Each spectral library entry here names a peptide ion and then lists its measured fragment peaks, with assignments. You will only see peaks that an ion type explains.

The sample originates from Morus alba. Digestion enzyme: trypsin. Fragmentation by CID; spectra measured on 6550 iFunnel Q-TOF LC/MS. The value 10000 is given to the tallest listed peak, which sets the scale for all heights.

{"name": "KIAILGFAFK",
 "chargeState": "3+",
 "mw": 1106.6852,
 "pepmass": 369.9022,
 "productMz": [84.081, 86.096, 101.107, 120.080, 147.111, 276.133, 285.155, 294.178, 313.221, 365.217, 423.200, 426.307, 512.285, 539.387, 569.306, 596.409, 743.481],
 "int": [2969, 10000, 356, 5952, 3662, 812, 1661, 1935, 403, 1709, 341, 3733, 673, 362, 4602, 261, 408],
 "ion": ["K-NH3 immonium", "L/I immonium", "a1", "F immonium", "y1", "GFA internal", "y5++", "y2", "b3", "y3", "GFAF internal", "b4", "y4", "b5", "y5", "b6", "b7"]}
Confidence: high

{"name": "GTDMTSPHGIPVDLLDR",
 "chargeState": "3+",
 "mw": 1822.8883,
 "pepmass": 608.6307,
 "productMz": [70.064, 72.082, 86.095, 104.052, 141.064, 159.074, 195.086, 256.092, 274.102, 312.156, 405.137, 414.233, 433.678, 490.216, 516.306, 567.811, 602.644, 602.960, 616.343, 631.347, 710.380, 775.905, 827.462, 833.414],
 "int": [1647, 1619, 7209, 2580, 5440, 7409, 1311, 5482, 2704, 1472, 1722, 6151, 3123, 1405, 2025, 2633, 2383, 1771, 1669, 2994, 6029, 3568, 4731, 10000],
 "ion": ["P immonium", "V immonium", "L/I immonium", "M immonium", "b2-H2O", "b2", "HG internal", "b3-H2O", "b3", "PVD internal", "b4", "y7++", "b9-H2O++", "b10-H2O++", "y4", "y10++", "p-H2O+++", "p-NH3+++", "y11++", "y5", "y13++", "y14++", "y7", "y15++"]}
Confidence: fairly high

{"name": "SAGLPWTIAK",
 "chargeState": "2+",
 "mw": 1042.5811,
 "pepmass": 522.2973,
 "productMz": [60.044, 74.059, 86.095, 130.087, 131.079, 159.074, 216.095, 218.146, 301.186, 314.201, 329.181, 331.235, 358.208, 408.221, 594.308, 618.354, 715.411, 885.520],
 "int": [2754, 1268, 10000, 887, 2773, 1813, 5830, 1842, 5879, 878, 2642, 654, 2147, 712, 1248, 1440, 8428, 2610],
 "ion": ["a1", "T immonium", "L/I immonium", "y1-NH3", "a2", "b2", "b3", "y2", "a4", "y3-NH3", "b4", "y3", "y6++", "b5-H2O", "b6-H2O", "y5", "y6", "y8"]}
Confidence: high

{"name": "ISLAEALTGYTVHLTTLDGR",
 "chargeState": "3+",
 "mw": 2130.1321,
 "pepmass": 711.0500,
 "productMz": [86.094, 159.076, 173.092, 175.117, 201.086, 201.123, 232.141, 286.175, 296.194, 314.208, 385.241, 496.281, 561.291, 638.333, 662.346, 680.392, 717.373, 809.420, 873.952, 909.469, 912.490, 966.003, 1009.543],
 "int": [10000, 418, 576, 528, 1321, 1185, 610, 438, 1237, 384, 792, 507, 532, 1643, 575, 423, 1106, 1059, 1177, 2085, 743, 779, 629],
 "ion": ["L/I immonium", "TG internal", "AE-CO internal", "y1", "AE internal", "b2", "y2", "ALT internal", "b3-H2O", "b3", "b4", "b5-H2O", "y5", "y11++", "y6", "b7-H2O", "y13++", "y15++", "y16++", "y17++", "y8", "y18++", "y19++"]}
Confidence: high

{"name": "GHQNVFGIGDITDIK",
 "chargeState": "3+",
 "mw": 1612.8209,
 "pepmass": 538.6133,
 "productMz": [72.079, 86.096, 120.080, 143.116, 147.110, 171.114, 260.195, 343.157, 370.676, 375.222, 427.225, 437.189, 476.262, 536.255, 589.347, 666.304, 683.326, 704.376, 734.370, 740.345, 761.400, 931.512],
 "int": [1676, 10000, 6035, 1090, 352, 606, 1127, 303, 771, 562, 329, 1688, 1129, 2847, 691, 448, 516, 726, 533, 2625, 4055, 1486],
 "ion": ["V immonium", "L/I immonium", "F immonium", "GI-CO internal", "y1", "GI internal", "y2", "GIGD internal", "b7++", "y3", "b8++", "b4", "y4", "b5", "y5", "b6-NH3", "b6", "y6", "b14++", "b7", "y7", "y9"]}
Confidence: high